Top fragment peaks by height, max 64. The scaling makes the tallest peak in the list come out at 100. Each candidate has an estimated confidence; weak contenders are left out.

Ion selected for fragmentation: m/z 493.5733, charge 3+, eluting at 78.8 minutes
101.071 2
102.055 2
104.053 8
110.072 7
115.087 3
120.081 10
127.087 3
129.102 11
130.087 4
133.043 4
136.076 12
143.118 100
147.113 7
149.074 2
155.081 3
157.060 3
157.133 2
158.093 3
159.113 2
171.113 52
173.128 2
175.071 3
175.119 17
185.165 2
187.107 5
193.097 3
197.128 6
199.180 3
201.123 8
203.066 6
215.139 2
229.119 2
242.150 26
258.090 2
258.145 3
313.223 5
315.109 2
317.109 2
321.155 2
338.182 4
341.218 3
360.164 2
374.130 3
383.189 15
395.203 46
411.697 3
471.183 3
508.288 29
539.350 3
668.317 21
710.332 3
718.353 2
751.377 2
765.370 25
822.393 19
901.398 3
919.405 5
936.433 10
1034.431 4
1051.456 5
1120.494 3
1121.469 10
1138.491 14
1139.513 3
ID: GLAVSDNGPC[Carbamidomethyl]LGYR (confidence 0.99)
Theoretical neutral mass: 1477.6984 Da; Explained intensity: 80%; Backbone bonds with an ion: 12 of 13; Protein's organism: Mus musculus; Observed mass: 1477.698 Da; Order not shown by the fragments: G1-L2
Fragment ions: 127.087 GP-CO internal; 133.043 imm. C(cam); 136.076 imm. Y; 143.118 a2; 155.081 GP internal; 158.093 y1-NH3; 159.113 VS-CO internal; 171.113 b2; 175.071 SD-CO internal; 175.119 y1; 187.107 VS internal; 203.066 SD internal; 242.150 b3; 258.090 PC[Carbamidomethyl] internal; 258.145 AVS internal; 313.223 a4; 315.109 GPC[Carbamidomethyl] internal; 317.109 SDN internal; 321.155 y2-NH3; 338.182 y2; 341.218 b4; 374.130 SDNG internal; 383.189 y6 2+; 395.203 y3; 411.697 y7 2+; 508.288 y4; 668.317 y5; 765.370 y6; 822.393 y7; 919.405 y8-NH3; 936.433 y8; 1034.431 y9-NH3; 1051.456 y9; 1121.469 y10-NH3; 1138.491 y10

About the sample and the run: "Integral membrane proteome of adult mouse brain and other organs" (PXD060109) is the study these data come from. The origin of the sample is Mus musculus. Recorded for this sample: genotype: wild type; material: intestine; extract: integral membrane fraction (carbonate-extracted); time: adult. Protein cleavage by trypsin.